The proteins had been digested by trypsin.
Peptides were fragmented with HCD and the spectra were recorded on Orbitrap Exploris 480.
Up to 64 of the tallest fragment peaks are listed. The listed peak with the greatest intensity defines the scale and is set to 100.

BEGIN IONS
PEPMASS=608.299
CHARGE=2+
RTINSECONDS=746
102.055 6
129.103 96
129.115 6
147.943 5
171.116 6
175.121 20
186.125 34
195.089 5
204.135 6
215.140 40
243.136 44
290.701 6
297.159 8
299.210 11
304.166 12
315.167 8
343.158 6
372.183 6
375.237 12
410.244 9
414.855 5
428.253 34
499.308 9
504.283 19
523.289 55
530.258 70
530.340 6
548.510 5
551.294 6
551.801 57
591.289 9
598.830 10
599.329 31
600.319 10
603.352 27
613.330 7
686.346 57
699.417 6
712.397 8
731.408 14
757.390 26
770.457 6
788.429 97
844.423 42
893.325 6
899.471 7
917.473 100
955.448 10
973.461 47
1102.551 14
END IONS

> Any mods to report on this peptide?
No, none.

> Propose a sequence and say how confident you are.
{"LEESAGVPEER": "99%"}

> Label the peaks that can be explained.
102.055 is immonium E | 129.115 is immonium R | 175.121 is y1 | 215.140 is a2 | 243.136 is b2 | 304.166 is y2 | 315.167 is y5(2+) | 372.183 is b3 | 530.258 is y4 | 686.346 is b7 | 757.390 is y7 | 844.423 is y8 | 955.448 is y9-H2O | 973.461 is y9

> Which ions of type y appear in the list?
y1, y2, y4, y5, y7, y8 and y9.

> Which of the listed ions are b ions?
b2, b3 and b7.